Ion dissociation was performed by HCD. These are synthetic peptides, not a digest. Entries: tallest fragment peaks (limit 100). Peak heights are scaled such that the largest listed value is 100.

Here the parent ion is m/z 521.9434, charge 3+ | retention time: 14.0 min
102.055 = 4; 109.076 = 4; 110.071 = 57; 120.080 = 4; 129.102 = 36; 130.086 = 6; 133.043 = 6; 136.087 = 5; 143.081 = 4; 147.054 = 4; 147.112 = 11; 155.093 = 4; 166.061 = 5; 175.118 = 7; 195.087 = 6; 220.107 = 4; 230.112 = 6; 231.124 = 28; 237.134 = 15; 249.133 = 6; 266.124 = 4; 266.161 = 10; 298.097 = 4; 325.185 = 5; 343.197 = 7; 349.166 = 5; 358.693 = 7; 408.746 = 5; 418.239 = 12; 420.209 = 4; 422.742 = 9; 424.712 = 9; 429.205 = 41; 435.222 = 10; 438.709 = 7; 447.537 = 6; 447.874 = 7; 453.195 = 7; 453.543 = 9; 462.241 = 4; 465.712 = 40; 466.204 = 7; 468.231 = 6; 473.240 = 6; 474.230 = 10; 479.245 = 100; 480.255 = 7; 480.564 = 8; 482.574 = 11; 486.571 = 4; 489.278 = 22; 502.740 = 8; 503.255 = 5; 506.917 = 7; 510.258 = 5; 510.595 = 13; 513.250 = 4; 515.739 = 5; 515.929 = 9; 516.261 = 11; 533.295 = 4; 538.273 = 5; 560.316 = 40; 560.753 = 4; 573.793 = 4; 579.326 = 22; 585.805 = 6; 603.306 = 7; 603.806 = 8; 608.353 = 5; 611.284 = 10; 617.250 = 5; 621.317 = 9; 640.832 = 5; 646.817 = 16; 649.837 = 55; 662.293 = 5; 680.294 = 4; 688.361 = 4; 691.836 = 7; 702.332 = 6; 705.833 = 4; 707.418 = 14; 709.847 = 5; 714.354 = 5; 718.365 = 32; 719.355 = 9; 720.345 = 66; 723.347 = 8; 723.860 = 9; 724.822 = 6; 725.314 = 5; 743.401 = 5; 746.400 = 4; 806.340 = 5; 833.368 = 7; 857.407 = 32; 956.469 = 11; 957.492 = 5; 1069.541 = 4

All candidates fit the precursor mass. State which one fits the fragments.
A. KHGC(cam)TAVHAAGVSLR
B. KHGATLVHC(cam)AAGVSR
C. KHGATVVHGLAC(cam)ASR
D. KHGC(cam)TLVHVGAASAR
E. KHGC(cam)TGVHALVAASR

Choice B, KHGATLVHC(cam)AAGVSR.

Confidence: confident
Peak identities: 110.071 (imm H), 133.043 (imm C(cam)), 143.081 (int(AA)), 175.118 (y1), 195.087 (int(HG)), 230.112 (int(GAT)), 237.134 (int(VH)), 249.133 (b2-NH3), 266.124 (int(HGA)), 266.161 (b2), 298.097 (int(HC(cam))), 343.197 (int(GATL)), 418.239 (y4), 422.742 (b8++), 429.205 (y8++), 479.245 (y14+++), 489.278 (y5), 516.261 (precursor-NH3+++), 538.273 (b10++), 560.316 (y6), 573.793 (b11++), 585.805 (y11++), 608.353 (b6), 621.317 (y12++), 640.832 (y13-H2O++), 649.837 (y13++), 702.332 (y7-H2O), 707.418 (b7), 709.847 (y14-NH3++), 718.365 (y14++), 720.345 (y7), 857.407 (y8), 956.469 (y9), 1069.541 (y10)